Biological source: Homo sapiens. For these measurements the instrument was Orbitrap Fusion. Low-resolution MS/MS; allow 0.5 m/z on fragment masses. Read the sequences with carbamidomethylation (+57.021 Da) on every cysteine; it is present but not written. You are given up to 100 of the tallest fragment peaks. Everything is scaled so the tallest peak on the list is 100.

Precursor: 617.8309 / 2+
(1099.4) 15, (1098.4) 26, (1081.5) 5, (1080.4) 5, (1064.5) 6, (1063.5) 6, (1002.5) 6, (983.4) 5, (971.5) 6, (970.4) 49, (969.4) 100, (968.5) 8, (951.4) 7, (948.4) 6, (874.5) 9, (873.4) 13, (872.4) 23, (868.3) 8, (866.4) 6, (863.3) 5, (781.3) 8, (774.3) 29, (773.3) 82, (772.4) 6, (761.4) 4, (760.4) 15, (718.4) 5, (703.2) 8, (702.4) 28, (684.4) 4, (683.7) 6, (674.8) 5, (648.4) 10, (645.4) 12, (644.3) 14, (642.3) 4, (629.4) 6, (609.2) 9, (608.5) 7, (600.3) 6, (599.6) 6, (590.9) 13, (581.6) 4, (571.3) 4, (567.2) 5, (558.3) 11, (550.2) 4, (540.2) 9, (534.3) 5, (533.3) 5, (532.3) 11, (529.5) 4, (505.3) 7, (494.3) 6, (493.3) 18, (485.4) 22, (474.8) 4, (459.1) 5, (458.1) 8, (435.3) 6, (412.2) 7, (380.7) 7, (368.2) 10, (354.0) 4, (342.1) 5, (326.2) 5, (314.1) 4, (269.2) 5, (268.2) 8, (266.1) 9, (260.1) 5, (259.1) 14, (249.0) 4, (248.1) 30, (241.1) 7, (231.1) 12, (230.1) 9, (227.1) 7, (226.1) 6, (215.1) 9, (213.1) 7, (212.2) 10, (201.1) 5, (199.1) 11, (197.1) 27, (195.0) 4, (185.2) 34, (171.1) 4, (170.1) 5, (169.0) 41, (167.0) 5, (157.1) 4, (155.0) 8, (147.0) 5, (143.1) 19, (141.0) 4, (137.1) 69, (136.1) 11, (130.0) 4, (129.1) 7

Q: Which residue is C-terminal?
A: Arginine, written R.

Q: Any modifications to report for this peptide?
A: Reportable modification: yes; a heavy SILAC label on K1 and a heavy SILAC label on R11.

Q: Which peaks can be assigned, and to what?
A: 185.2 [y1], 314.1 [y2], 558.3 [y4], 702.4 [y6], 773.3 [y7], 872.4 [y8], 969.4 [y9], 485.4 [y9^2], 1098.4 [y10], 266.1 [b2], 167.0 [y1-18], 540.2 [y4-18], 951.4 [y9-18], 1080.4 [y10-18], 1081.5 [y10-17], 248.1 [b2-18], 703.2 [y6 13C], 873.4 [y8 13C], 970.4 [y9 13C], 1099.4 [y10 13C]

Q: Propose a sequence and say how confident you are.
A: {"K[Label:13C(6)15N(2)]EPVAGSPFER[Label:13C(6)15N(4)]": "99%"}